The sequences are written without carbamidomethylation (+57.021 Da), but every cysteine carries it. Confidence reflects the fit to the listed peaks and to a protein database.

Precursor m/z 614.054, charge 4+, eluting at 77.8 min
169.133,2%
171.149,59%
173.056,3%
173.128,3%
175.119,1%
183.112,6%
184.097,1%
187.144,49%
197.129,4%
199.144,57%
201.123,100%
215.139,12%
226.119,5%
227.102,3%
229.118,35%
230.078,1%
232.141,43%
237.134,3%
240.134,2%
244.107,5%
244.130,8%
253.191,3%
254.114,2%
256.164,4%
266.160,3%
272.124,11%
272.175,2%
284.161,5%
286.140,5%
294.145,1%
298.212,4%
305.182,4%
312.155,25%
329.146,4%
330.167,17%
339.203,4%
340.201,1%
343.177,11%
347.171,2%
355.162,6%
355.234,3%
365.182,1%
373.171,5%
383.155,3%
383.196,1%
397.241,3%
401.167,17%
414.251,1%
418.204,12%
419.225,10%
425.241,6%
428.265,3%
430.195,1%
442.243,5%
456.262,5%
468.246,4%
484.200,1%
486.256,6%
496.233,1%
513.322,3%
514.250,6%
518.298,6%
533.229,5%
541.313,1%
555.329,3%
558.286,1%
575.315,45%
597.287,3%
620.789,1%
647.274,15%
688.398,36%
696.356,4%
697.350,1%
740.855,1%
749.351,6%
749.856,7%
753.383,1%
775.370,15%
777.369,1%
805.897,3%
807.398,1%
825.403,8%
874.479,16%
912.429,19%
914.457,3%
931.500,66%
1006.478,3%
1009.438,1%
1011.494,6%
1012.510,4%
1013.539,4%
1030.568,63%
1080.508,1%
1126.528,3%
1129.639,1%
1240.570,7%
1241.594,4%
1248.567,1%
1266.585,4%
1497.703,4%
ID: DLTIN[Deamidated]GVEIGTVNDVHKNDADGR (high)
Molecular formula: C101H165N31O40 | Monoisotopic mass: 2452.1830 Da | Share of listed intensity explained: 39% | Precursor neutral mass: 2452.187 Da
Fragment assignments: 201.123 [a2]; 232.141 [y2]; 229.118 [b2]; 312.155 [b3-H2O]; 912.429 [y8]; 330.167 [b3]; 401.167 [int. N[Deamidated]GVE]; 775.370 [y7]; 647.274 [y6]; 418.204 [y4]; 272.124 [int. N[Deamidated]GV]; 825.403 [b8-H2O]; 1240.570 [y11]; 749.856 [y14²⁺ M+1]; 749.351 [y14²⁺]; 1011.494 [y9]; 425.241 [b4-H2O]; 286.140 [int. IN[Deamidated]G]; 533.229 [y5]; 329.146 [int. VND]; 696.356 [b7-H2O]; 1497.703 [y14]; 597.287 [b6-H2O]; 1126.528 [y10]; 805.897 [y15²⁺]; 347.171 [y3]; 175.119 [y1]; 620.789 [y11²⁺]; 697.350 [b7-NH3]; 430.195 [int. TVND]

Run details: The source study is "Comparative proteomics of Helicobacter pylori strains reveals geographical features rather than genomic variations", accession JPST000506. Recorded for this sample: organism: Helicobacter pylori. Digest: trypsin.